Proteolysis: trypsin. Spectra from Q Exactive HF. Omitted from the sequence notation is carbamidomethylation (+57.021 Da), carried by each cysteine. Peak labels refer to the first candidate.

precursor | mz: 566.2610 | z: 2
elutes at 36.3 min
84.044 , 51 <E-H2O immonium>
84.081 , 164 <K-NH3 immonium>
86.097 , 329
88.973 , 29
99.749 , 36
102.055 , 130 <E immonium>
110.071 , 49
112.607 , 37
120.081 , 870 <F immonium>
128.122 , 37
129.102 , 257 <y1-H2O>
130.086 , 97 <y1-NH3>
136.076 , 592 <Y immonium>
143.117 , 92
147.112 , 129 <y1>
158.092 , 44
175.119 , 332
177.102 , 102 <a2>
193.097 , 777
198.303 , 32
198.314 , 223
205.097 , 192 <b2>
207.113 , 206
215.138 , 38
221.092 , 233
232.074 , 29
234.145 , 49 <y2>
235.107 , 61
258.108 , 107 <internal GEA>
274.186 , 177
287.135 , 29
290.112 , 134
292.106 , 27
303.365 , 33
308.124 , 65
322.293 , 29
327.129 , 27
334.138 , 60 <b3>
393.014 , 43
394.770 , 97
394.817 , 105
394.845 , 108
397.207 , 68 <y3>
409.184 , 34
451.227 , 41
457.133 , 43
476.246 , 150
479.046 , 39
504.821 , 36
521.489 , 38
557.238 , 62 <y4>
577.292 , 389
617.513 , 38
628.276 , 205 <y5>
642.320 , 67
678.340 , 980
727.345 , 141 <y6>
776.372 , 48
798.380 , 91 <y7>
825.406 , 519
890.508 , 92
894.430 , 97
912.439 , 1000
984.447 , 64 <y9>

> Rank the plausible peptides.
FGEAVACYSK
Reliability: 0.99
Alternatives: none
Probable second peptide in the scan: GYSFTTTAER [z=2] - 175.119 -> y1 | 221.092 -> b2 | 308.124 -> b3 | 476.246 -> y4 | 577.292 -> y5 | 678.340 -> y6 | 825.406 -> y7 | 912.439 -> y8